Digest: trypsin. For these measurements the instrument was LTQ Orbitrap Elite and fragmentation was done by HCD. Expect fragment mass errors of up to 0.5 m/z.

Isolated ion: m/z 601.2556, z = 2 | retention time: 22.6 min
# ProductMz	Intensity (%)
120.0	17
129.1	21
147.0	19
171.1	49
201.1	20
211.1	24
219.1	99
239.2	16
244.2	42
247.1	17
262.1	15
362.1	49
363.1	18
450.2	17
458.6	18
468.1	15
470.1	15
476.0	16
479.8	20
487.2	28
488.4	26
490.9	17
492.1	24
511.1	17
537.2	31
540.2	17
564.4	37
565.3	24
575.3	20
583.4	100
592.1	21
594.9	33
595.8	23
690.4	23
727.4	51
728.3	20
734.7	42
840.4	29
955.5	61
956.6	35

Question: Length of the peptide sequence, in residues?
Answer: The peptide is 10 residues long.

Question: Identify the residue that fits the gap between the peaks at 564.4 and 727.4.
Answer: The peaks are 163.0 apart, matching tyrosine (Y) with residue mass 163.1.

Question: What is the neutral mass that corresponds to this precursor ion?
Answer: The expression (m/z − 1.00728) × 2 evaluates to 1200.497 Da.

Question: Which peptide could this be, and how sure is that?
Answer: {"DMDLYNSTDK": "99%"}

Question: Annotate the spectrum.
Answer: 219.1 (a2) | 955.5 (y8) | 727.4 (y6) | 362.1 (b3) | 244.2 (y2-H2O) | 564.4 (y5) | 956.6 (y8 isotope) | 840.4 (y7) | 728.3 (y6 isotope) | 450.2 (y4) | 247.1 (b2) | 262.1 (y2)

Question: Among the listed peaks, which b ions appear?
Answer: b2 and b3.

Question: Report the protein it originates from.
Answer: Uncharacterized protein (Ccel_3182, B8I0E6, Ruminiclostridium cellulolyticum), residues 78 to 87.

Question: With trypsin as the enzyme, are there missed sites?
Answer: None were missed.